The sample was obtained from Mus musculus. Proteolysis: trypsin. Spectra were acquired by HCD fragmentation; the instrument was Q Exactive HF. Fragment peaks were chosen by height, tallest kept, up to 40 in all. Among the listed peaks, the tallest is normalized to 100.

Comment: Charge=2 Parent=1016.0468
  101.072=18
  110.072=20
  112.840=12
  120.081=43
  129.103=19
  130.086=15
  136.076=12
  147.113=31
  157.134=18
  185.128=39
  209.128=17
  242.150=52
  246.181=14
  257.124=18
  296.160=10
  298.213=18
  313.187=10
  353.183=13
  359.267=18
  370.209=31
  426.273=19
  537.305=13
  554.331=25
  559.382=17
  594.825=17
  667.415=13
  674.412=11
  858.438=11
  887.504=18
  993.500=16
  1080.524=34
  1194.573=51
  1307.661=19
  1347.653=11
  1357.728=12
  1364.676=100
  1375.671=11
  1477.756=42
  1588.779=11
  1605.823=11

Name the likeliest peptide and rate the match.
AILQQLGLNSTCDDSILVK
Reliability: near certain

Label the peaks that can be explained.
Q immonium (101.072) | y1-H2O (129.103) | y1-NH3 (130.086) | y1 (147.113) | a2 (157.134) | b2 (185.128) | int LQ (242.150) | y2 (246.181) | int QQ (257.124) | b3 (298.213) | y3 (359.267) | int LQQ (370.209) | b4 (426.273) | b5-NH3 (537.305) | b5 (554.331) | y5 (559.382) | b6 (667.415) | y6 (674.412) | y16-H2O^2+ (858.438) | y9 (993.500) | y10 (1080.524) | y11 (1194.573) | y12 (1307.661) | y13-NH3 (1347.653) | y13 (1364.676) | y14 (1477.756) | y15-NH3 (1588.779) | y15 (1605.823)

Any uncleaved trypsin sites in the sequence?
None were missed.